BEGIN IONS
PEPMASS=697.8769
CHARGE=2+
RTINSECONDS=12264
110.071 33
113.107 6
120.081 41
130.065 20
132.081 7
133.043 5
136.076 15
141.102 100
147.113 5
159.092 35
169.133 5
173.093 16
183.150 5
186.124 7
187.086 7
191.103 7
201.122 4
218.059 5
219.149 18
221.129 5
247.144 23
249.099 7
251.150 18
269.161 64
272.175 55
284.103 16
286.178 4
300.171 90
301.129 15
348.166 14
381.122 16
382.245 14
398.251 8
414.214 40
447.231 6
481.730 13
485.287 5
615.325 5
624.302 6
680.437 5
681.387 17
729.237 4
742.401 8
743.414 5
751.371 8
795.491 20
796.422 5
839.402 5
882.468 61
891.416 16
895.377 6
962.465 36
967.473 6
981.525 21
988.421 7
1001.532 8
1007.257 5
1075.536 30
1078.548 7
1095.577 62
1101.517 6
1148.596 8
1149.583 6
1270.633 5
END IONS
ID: IWNVSNGELLHL (0.99)
Mods: none | Error: +2.8 ppm | Explained intensity: 45% | Protein's organism: Homo sapiens | Order not fixed by the main ion series: I1-W2, S5-N6, G7-L9, H11-L12
Fragment assignments: 110.071 [immonium H] | 159.092 [immonium W] | 251.150 [y2-H2O] | 269.161 [y2] | 272.175 [a2] | 300.171 [b2] | 301.129 [WN internal] | 382.245 [y3] | 414.214 [b3] | 681.387 [y6] | 882.468 [y8] | 1078.548 [y10-NH3] | 1095.577 [y10]

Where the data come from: The sample derives from Homo sapiens. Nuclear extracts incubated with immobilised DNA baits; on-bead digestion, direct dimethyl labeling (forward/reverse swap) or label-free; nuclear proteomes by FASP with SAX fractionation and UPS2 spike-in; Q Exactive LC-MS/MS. Sample conditions: material: peripheral blood mononuclear cell nuclear extract; treatment: none (nuclear proteome); extract: nuclear extract, FASP digest; method: label-free, SAX fractionation; fraction: SAX pH 5. Fragmentation by HCD.